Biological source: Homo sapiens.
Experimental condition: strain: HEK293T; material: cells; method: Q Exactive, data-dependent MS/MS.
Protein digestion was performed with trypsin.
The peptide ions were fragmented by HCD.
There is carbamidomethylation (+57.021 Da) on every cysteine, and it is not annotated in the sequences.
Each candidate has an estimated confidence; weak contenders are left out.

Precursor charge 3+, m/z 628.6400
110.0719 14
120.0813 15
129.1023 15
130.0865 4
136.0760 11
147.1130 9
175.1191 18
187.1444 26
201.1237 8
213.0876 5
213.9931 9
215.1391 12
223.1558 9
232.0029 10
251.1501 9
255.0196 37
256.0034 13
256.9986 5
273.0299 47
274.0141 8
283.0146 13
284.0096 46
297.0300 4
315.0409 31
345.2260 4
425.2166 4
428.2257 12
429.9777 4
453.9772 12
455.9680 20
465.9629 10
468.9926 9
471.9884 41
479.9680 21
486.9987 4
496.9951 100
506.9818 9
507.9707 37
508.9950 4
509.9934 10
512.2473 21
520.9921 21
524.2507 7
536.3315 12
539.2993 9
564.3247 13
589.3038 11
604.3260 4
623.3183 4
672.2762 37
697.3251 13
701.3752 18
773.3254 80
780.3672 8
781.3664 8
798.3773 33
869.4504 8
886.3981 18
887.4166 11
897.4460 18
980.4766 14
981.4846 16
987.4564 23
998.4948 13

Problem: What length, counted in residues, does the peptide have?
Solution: 16 residues long.

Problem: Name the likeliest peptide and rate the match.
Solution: [Carbamyl]-DLRPGDTVTITCSSYR
Reliability: very likely

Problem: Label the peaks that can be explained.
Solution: {"773.3254": "y6+", "672.2762": "y5+", "798.3773": "b7+", "987.4564": "y8+", "512.2473": "y4+", "897.4460": "b8+", "886.3981": "y7+", "175.1191": "y1+", "981.4846": "b9-H2O+ M+1", "980.4766": "b9-H2O+", "697.3251": "b6+", "998.4948": "b9+", "428.2257": "b3+", "136.0760": "Imm-Y", "869.4504": "a8+", "780.3672": "b7-H2O+", "425.2166": "y3+"}

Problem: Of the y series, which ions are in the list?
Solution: y1, y3, y4, y5, y6, y7 and y8.

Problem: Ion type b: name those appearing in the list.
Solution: b3, b6, b7, b8 and b9.